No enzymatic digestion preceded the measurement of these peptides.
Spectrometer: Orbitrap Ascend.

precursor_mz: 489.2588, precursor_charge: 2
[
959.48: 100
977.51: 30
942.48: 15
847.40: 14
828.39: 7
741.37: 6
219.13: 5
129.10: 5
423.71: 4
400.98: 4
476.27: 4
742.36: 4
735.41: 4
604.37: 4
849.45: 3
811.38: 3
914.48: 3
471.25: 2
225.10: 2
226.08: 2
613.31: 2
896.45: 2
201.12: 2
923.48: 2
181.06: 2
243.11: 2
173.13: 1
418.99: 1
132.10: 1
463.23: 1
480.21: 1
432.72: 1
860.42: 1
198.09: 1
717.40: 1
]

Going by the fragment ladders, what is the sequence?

For precursor m/z 489.2588 and charge 2+: neutral mass 976.503 Da.

We read the y series from the C-terminus, starting from water plus a proton (19.018):
y1 132.10: +113.08 = L/I
y2 219.13: +87.03 = S
y4 476.27: +257.14 = a gap that could be E + K, or R + T
y5 604.37: +128.10 = K
y6 735.41: +131.04 = M
y7 849.45: +114.04 = N
Remaining mass between the last y ion and MH+: 128.06 = Q

These singly charged ions give only part of the sequence: QNMK<257.14>SL. L = Leu or Ile.

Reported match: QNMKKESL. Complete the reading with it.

Gap 257.14 -> KE (257.138)
The peptide's calculated mass is 976.501 Da.

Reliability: 99%
Annotated peaks: y1 132.10; y2-H2O 201.12; y2 219.13; b2-H2O 225.10; b2-NH3 226.08; b2 243.11; b7(2+) 423.71; y4 476.27; y5 604.37; b5-NH3 613.31; y6-H2O 717.40; y6 735.41; b6-H2O 741.37; b6-NH3 742.36; y7 849.45; prec 977.51